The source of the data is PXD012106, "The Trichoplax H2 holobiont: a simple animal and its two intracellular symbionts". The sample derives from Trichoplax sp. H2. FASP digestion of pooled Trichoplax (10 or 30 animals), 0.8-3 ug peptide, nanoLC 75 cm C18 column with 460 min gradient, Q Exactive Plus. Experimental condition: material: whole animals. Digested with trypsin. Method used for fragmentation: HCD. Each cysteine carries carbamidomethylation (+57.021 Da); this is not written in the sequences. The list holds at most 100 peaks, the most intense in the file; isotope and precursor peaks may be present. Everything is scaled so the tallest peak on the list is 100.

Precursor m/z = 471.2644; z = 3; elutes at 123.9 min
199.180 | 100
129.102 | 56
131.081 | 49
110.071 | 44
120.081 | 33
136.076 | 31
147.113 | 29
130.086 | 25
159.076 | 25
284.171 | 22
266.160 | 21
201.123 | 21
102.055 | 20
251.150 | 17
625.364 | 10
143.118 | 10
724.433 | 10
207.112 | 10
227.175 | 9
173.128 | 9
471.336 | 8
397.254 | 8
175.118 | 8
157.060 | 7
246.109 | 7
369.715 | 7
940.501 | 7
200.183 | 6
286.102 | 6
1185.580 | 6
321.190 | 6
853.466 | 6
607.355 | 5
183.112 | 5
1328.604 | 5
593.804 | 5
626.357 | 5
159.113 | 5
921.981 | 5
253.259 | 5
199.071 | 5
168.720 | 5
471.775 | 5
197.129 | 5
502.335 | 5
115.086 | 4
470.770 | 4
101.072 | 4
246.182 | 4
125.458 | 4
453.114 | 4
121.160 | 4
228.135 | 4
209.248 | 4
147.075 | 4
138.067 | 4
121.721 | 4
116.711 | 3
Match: IISASSEVEVIHK [99%]
Elemental formula: C62H106N16O21
Calculated monoisotopic mass: 1410.7718 Da
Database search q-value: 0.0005
From protein: DOMON domain-containing protein (TRIADDRAFT_64351, B3SB41)
Location: 271-283
Order not fixed by the main ion series: S3-S5, E9-V10
Assignments:
| m/z | ion |
|---|---|
| 147.113 | y1 |
| 284.171 | y2 |
| 397.254 | y3 |
| 625.364 | y5 |
| 724.433 | y6 |
| 853.466 | y7 |
| 940.501 | y8 |
| 227.175 | b2 |
| 129.102 | y1-H2O |
| 130.086 | y1-NH3 |
| 266.160 | y2-H2O |
| 607.355 | y5-H2O |
| 199.180 | a2 |
| 246.109 | internal SAS |
| 102.055 | imm. E |
| 110.071 | imm. H |
| 200.183 | a2 isotope |